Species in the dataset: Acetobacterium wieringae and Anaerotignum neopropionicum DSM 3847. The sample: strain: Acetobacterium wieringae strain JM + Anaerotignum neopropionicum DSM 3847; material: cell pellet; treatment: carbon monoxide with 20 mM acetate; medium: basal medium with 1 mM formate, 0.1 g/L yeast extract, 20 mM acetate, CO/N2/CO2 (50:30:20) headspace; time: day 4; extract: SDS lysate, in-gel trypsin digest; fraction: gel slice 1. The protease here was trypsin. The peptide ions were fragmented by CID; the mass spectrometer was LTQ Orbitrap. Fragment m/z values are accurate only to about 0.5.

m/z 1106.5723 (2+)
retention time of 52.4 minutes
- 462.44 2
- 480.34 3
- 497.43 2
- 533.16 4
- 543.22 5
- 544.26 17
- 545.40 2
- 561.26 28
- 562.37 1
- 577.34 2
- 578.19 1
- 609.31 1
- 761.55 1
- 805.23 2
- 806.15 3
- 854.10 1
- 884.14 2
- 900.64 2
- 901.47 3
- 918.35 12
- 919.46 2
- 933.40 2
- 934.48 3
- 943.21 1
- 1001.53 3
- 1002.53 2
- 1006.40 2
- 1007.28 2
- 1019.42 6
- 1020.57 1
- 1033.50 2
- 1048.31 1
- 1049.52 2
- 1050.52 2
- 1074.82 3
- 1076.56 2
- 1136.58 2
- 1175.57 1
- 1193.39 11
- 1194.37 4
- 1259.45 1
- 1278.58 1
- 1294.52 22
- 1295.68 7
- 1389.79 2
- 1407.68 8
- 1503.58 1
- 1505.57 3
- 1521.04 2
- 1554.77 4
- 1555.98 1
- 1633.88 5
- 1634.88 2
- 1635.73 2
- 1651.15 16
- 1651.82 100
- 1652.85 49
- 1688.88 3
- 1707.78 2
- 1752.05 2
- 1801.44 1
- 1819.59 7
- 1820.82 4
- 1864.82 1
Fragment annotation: 577.34 [y5], 934.48 [y8 +ELD], 1049.52 [y9 +D], 1136.58 [y10 +S], 1193.39 [y11 +G], 1294.52 [y12 +T], 1554.77 [y14 +FI], 1651.82 [y15 +P], 561.26 [b5], 918.35 [b8 +PFI], 1019.42 [b9 +T], 1278.58 [b12 +GSD], 1819.59 [b17], 1633.88 [y15-H2O], 543.22 [b5-H2O], 544.26 [b5-NH3], 901.47 [b8-NH3], 1001.53 [b9-H2O], 1688.88 [b16-H2O], 533.16 [a5], 545.40 [b5-NH3 isotope], 562.37 [b5 isotope], 919.46 [b8 isotope], 1020.57 [b9 isotope], 1050.52 [y9 isotope], 1194.37 [y11 isotope], 1295.68 [y12 isotope], 1652.85 [y15 isotope]
Top hit: SLM(ox)NVPFITGSDELDALFVK
Match probability: 0.99
Monoisotopic mass: 2211.1133 Da | Error: +7.6 ppm | Matched intensity: 78% | Cleavages seen: 9 of 19 | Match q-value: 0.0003 | Protein match: Phosphoserine aminotransferase (serC, A0A1F2PKG2) | Protein's organism: Acetobacterium wieringae | Measured neutral mass: 2211.130 Da | Stretches of unproven order: S1-V5, F7-I8, E13-D15, A16-L17, F18-K20